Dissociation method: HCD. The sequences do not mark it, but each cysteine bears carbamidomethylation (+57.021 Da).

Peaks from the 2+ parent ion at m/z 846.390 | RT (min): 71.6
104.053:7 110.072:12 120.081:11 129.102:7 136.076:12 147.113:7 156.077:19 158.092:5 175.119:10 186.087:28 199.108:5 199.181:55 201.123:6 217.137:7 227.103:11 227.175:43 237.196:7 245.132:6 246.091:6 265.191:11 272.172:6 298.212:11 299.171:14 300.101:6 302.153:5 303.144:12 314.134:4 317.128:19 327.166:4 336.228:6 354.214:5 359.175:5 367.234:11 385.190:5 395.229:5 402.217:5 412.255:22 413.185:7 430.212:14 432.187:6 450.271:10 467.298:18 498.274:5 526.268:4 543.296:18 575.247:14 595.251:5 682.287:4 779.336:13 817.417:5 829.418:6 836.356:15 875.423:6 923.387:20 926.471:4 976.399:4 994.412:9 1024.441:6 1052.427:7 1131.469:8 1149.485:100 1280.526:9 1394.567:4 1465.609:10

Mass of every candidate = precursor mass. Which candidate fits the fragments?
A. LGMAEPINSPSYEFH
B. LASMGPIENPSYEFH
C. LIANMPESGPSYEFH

Select C (LIANMPESGPSYEFH).

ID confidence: confident, 99%
Peak assignments:
- 1149.485: y10+
- 199.181: a2+
- 227.175: b2+
- 186.087: internal AN
- 412.255: b4+
- 923.387: y8+
- 156.077: y1+
- 317.128: internal ANM
- 543.296: b5+
- 836.356: y7+
- 575.247: y10++
- 299.171: internal IAN
- 430.212: internal IANM
- 779.336: y6+
- 110.072: Imm-H
- 303.144: y2+
- 136.076: Imm-Y
- 298.212: b3+
- 227.103: internal PE
- 120.081: Imm-F
- 1465.609: y13+
- 1280.526: y11+
- 1131.469: y10-H2O+
- 104.053: Imm-M
- 1052.427: y9+
- 432.187: y3+
- 246.091: internal NM
- 395.229: b4-NH3+
- 595.251: y4+
- 158.092: internal AN-CO
- 199.108: internal PE-CO
- 314.134: internal PES
- 526.268: b5-NH3+
- 1394.567: y12+
- 682.287: y5+